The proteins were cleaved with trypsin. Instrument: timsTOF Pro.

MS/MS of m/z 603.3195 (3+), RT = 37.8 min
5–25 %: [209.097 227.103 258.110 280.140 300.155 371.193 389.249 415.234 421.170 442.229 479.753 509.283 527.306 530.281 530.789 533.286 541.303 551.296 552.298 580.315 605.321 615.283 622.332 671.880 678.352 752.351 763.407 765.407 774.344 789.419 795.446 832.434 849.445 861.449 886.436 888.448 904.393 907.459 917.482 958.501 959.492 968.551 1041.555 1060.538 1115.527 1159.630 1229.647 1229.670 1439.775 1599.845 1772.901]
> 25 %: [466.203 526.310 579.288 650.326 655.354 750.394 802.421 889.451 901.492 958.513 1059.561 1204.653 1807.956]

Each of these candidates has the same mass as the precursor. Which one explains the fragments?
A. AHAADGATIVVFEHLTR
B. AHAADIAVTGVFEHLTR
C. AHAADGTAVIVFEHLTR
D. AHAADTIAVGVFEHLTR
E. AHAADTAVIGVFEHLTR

The answer is B.

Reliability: 0.99
Assignments: 258.110 int AAD, 280.140 b3, 300.155 int ADI, 371.193 int AADI, 389.249 y3, 466.203 b5, 479.753 y8^2, 509.283 y4-NH3, 526.310 y4, 530.281 y9^2, 551.296 a6, 579.288 b6, 622.332 a7, 650.326 b7, 655.354 y5, 671.880 y12^2, 802.421 y6, 832.434 b9-H2O, 889.451 b10-H2O, 901.492 y7, 907.459 b10, 958.513 y8, 1041.555 y9-H2O, 1059.561 y9, 1229.670 y11, 1439.775 y13-H2O, 1599.845 y15, 1807.956 precursor